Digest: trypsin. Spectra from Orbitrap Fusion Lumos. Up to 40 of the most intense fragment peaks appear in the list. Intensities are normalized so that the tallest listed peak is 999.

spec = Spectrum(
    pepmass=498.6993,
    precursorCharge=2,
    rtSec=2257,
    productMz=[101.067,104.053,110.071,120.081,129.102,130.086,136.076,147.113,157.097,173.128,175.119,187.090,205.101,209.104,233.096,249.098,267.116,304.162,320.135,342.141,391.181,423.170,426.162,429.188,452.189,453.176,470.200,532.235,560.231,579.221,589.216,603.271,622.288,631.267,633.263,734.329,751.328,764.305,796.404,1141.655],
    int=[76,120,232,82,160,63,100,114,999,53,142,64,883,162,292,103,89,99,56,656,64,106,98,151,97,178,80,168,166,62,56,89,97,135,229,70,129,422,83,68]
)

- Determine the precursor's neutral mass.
  M = (m/z − 1.00728) × 2 = 995.384 Da.

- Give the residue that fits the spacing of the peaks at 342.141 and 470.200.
  The gap equals 128.059 and corresponds to glutamine (Q), which has a residue mass of 128.059.

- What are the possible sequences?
  TMMYQHAD, probability 0.99

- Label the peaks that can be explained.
  m/z 104.053: M immonium
m/z 110.071: H immonium
m/z 136.076: Y immonium
m/z 205.101: a(2)
m/z 209.104: internal HA
m/z 233.096: b(2)
m/z 342.141: y(3)
m/z 423.170: internal MYQ
m/z 429.188: internal YQH
m/z 452.189: y(4)-H2O
m/z 453.176: y(4)-NH3
m/z 470.200: y(4)
m/z 560.231: internal MYQH
m/z 633.263: y(5)
m/z 764.305: y(6)

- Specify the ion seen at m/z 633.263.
  Peak m/z 633.263 -> y(5): the last 5 residues (YQHAD), charge 1+.

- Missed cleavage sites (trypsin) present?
  The peptide contains none.

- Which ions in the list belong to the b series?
  b2.